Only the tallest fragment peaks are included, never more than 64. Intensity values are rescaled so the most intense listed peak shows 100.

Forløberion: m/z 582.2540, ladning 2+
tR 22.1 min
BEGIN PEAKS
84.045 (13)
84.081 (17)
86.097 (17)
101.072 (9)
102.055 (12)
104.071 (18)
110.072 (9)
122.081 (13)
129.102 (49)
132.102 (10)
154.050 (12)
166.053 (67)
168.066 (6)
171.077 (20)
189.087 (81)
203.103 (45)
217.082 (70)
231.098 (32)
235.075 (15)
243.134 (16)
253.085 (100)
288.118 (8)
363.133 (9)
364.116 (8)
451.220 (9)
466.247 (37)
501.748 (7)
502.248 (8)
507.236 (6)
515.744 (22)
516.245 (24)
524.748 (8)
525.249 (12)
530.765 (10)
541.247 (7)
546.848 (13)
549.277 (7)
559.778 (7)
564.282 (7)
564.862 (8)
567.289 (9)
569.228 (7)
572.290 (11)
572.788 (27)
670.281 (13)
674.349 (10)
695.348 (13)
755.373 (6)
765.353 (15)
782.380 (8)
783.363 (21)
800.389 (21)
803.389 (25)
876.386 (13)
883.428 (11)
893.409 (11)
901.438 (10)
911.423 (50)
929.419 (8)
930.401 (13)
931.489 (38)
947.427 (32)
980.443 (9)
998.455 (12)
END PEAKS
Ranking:
1) SEAGSHTLQSM[+15.9949] (confidence 0.99)
Molecular formula: C45H74N14O20S
Calculated monoisotopic mass: 1162.4925 Da
Error: +0.9 ppm
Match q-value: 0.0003
Species: Homo sapiens
Neutral mass: 1162.493 Da
Explained peaks: immonium E-H2O = 84.045, immonium L/I = 86.097, immonium Q = 101.072, immonium E = 102.055, immonium H = 110.072, y1 = 166.053, a2 = 189.087, b2 = 217.082, y2-H2O = 235.075, y2 = 253.085, b3 = 288.118, y3-H2O = 363.133, y3-NH3 = 364.116, b6 = 569.228, b7 = 670.281, a8 = 755.373, b8-H2O = 765.353, b8 = 783.363, y8 = 876.386, a9 = 883.428, b9-H2O = 893.409, b9 = 911.423, y9-H2O = 929.419, y9-NH3 = 930.401, y9 = 947.427, b10-H2O = 980.443, b10 = 998.455
Looks chimeric with: TEKEREQEL, 2+, precursor 581.29. Ions: y1 = 132.102, b2 = 231.098, y5 = 674.349, y6 = 803.389, b7 = 901.438, y7 = 931.489

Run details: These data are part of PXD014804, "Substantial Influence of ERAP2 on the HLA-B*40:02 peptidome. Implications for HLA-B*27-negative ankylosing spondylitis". The sample was taken from Homo sapiens. Sample conditions: strain: HMy2.C1R transfected with HLA-B*40:02; material: B lymphoblastoid cells; extract: HLA class I-bound peptides (W6/32 immunoaffinity, acid elution). The workflow contained no protease digestion step. The instrument in this experiment was Q Exactive; ions were fragmented by HCD.